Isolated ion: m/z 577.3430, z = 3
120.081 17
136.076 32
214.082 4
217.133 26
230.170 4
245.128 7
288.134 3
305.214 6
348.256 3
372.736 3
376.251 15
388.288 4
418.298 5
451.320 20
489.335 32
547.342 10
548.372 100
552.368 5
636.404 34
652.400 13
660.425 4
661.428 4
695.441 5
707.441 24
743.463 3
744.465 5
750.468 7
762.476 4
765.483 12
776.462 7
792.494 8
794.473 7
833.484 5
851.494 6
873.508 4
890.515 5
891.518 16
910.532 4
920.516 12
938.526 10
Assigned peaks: Imm-F (120.081), int(PF-CO) (217.133), int(PF) (245.128), cleaved tag (305.214), a1 (348.256), b1 (376.251), y1 (451.320), b2 (489.335), y2 (548.372), b3 (636.404), y3 (695.441), b4 (707.441), b5-H2O (776.462), y4 (792.494), b5 (794.473), b6-H2O (833.484), b6 (851.494), a7 (910.532), b7-H2O (920.516), b7 (938.526)
Top hit: (+304.21)-AIFASGSPFPK(+304.21)
Assignment confidence: 99%
PTMs: a TMTpro tag on the N-terminus and a TMTpro tag on K11; Theoretical neutral mass: 1729.0060 Da; Precursor error: +0.7 ppm; Cleavages seen: 10 of 10; Protein: NADP-dependent malic enzyme, mitochondrial-like (LOC103054707, A0A9F2RE26); Taxon: Python bivittatus; Observed mass: 1729.007 Da

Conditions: The specimen is from Python bivittatus. Conditions of this sample: material: heart ventricle tissue; mixed: pooled feeding timepoints (TMT multiplex). Digest: trypsin. The instrument in this experiment was Q Exactive HF-X. Charge deconvolution was applied to those fragments whose charge was readable.